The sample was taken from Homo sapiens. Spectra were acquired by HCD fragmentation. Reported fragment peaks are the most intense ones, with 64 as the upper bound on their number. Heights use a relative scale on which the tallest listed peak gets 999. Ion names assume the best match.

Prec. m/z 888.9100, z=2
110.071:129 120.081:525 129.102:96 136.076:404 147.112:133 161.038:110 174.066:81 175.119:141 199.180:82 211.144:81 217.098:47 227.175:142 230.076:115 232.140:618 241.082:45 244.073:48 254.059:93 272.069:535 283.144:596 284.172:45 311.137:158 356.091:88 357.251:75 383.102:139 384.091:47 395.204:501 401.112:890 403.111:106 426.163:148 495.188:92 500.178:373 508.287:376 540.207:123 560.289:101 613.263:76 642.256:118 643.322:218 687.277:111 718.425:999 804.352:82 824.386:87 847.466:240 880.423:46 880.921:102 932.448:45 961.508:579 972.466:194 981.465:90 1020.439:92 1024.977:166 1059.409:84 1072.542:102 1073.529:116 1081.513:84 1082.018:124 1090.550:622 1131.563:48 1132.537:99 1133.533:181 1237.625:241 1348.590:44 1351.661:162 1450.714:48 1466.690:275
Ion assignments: 718.425 (y6+), 1090.550 (y9+), 232.140 (y2+), 283.144 (a2+), 961.508 (y8+), 120.081 (immonium F), 395.204 (y3+), 136.076 (immonium Y), 508.287 (y4+), 1466.690 (y12+), 1237.625 (y10+), 847.466 (y7+), 1351.661 (y11+), 311.137 (b2+), 426.163 (b3+), 227.175 (int IL), 175.119 (y1+), 540.207 (b4+), 1073.529 (y9-NH3+), 230.076 (int DN), 687.277 (b5+), 1072.542 (y9-H2O+), 1059.409 (b8+), 199.180 (int IL-CO), 211.144 (int PI)
Top hit: FYDNFENEPILYGR, 90%
Modified residues: none | Monoisotopic mass: 1775.8155 Da | Bonds covered: 11 of 13 | Order not shown by the fragments: F1-Y2, P9-I10